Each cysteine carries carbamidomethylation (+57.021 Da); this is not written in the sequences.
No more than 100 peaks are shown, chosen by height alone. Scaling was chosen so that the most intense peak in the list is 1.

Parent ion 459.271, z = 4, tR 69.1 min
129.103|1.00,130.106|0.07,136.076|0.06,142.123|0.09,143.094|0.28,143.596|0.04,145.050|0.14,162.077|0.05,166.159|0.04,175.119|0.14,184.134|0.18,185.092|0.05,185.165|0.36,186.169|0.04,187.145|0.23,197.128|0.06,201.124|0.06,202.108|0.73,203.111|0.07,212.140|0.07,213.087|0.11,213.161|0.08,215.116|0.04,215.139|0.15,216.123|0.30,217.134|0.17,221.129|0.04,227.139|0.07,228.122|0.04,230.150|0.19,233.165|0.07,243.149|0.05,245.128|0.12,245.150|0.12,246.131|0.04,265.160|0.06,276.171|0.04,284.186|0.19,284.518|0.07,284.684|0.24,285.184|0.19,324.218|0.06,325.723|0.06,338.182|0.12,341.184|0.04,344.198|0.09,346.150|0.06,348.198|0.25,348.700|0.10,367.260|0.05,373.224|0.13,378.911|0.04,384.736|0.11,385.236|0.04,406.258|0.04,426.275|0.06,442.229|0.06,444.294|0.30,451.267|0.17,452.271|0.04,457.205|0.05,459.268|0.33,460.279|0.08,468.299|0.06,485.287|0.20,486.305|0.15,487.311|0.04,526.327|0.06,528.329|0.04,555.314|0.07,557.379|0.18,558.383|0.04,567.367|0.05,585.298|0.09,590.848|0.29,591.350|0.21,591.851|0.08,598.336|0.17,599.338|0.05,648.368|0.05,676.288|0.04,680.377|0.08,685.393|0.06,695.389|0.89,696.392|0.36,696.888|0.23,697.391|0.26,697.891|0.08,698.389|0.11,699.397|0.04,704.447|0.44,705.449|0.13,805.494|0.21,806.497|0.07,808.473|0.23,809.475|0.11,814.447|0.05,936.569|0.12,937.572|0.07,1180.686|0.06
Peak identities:
mz,ion
136.076,Y immonium
175.119,y1
185.165,a2
186.169,a2 isotope
213.161,b2
338.182,y2
341.184,int(KPD)
348.198,y5²⁺
348.700,y5²⁺ isotope
373.224,int(PFK)
442.229,int(TKPD)
451.267,y3
452.271,y3 isotope
486.305,int(PFKL)
487.311,int(PFKL) isotope
590.848,y9²⁺
591.350,y9²⁺ isotope
591.851,y9²⁺ 2nd isotope
598.336,y4
599.338,y4 isotope
648.368,y10²⁺
695.389,y5
696.392,y5 isotope
697.391,y5 2nd isotope
698.389,int(PDPFKL)
699.397,int(PDPFKL) isotope
808.473,y6
809.475,y6 isotope
936.569,y7
937.572,y7 isotope
1180.686,y9
Putative IDs:
* VLTKPDPFKLPFIYR: 0.99
PTMs: none | Elemental formula: C91H140N20O20 | Theoretical neutral mass: 1833.0553 Da | Intensity explained: 35% | Bond coverage: 10 of 14 | Protein's organism: Ectocarpus siliculosus | Observed mass: 1833.055 Da | Residues the ladder does not order: V1-L2, T3-P5, P7-F8

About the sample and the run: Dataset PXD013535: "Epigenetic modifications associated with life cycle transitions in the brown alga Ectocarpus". Species sampled: Ectocarpus siliculosus. Sample details: strain: Ec32; material: histones from isolated nuclei; extract: acid-extracted histones, SDS-PAGE gel band, protease digest. Proteins were subjected to digestion with trypsin. Note that the data were acquired on Q Exactive HF-X with HCD fragmentation.